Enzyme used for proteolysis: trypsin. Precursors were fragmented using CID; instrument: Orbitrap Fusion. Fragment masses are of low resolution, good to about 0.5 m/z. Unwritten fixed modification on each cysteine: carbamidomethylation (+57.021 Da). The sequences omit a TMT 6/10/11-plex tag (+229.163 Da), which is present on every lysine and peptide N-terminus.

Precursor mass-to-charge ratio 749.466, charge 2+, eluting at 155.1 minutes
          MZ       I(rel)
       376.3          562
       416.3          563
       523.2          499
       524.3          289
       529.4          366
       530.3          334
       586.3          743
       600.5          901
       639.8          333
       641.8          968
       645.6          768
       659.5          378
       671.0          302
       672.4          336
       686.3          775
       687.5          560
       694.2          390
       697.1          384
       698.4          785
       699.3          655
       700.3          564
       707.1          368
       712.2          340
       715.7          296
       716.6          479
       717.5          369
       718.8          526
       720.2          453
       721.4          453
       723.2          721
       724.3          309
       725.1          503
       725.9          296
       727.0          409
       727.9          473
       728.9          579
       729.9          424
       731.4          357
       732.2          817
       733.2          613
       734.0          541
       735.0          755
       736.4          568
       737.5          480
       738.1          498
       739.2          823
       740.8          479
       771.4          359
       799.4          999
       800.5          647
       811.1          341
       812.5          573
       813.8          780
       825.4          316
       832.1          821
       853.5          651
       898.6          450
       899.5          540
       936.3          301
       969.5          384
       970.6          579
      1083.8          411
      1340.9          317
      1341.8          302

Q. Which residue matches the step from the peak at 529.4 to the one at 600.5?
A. The gap amounts to 71.1; the matching residue is alanine (A) at residue mass 71.0.

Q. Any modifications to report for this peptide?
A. No, none.

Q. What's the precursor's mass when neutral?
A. 1496.917 Da, which is the difference m/z − 1.00728 multiplied by 2.

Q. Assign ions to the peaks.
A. 376.3 y1 | 416.3 b1 | 523.2 y2 | 529.4 b2 | 600.5 b3 | 686.3 y3 | 740.8 precursor-H2O^2+ | 799.4 y4 | 800.5 y4 M+1 | 812.5 b5 | 898.6 y5 | 969.5 y6

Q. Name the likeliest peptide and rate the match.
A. WLAVLYFK (99%)

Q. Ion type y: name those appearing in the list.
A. y1, y2, y3, y4, y5 and y6.

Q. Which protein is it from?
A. Importin-11 (IPO11, Q9UI26), residues 60 to 67.

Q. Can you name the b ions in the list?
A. b1, b2, b3 and b5.

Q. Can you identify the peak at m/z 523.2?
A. The peak at m/z 523.2 is assigned to y2, which represents the last 2 residues (FK), charge 1+.